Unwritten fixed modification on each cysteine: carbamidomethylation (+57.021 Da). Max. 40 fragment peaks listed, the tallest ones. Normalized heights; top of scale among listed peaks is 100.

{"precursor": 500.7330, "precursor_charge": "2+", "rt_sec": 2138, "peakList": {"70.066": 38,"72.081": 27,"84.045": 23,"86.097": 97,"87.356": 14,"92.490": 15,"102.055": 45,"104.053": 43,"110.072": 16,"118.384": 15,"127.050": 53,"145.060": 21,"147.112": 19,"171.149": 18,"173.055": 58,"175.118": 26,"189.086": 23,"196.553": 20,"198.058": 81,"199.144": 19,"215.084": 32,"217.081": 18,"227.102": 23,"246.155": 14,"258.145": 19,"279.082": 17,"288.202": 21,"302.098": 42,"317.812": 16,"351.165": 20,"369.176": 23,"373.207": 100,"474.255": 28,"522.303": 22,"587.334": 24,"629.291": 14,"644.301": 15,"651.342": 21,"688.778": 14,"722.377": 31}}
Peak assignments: 175.12 y1 +R, 246.16 y2 +A, 522.30 y4 +IY, 651.34 y5 +E, 722.38 y6 +A, 279.08 b2 +M(ox)M, 215.08 b2-CH4SO, 84.05 imm(E-H2O), 86.10 imm(L/I), 102.06 imm(E), 104.05 imm(M)
Peptide: M(ox)MAEIYAR - uncertain, 55%; alternatively MM(ox)AEIYAR - uncertain, 40%
Source protein: Cathepsin Z (CTSZ, A0A671YI65) | Residues: 213-220 | Organism: Sparus aurata
Looks chimeric with: GDEILTPEK [z=2] - 147.11 y1, 173.06 b2, 302.10 b3, 373.21 y3, 474.26 y4, 587.33 y5

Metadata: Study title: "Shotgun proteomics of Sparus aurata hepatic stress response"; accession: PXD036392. Source organism: Sparus aurata. Sample details: material: liver; trial: net handling; time: 45 days. Proteins were subjected to digestion with trypsin. Acquisition instrument: Q Exactive.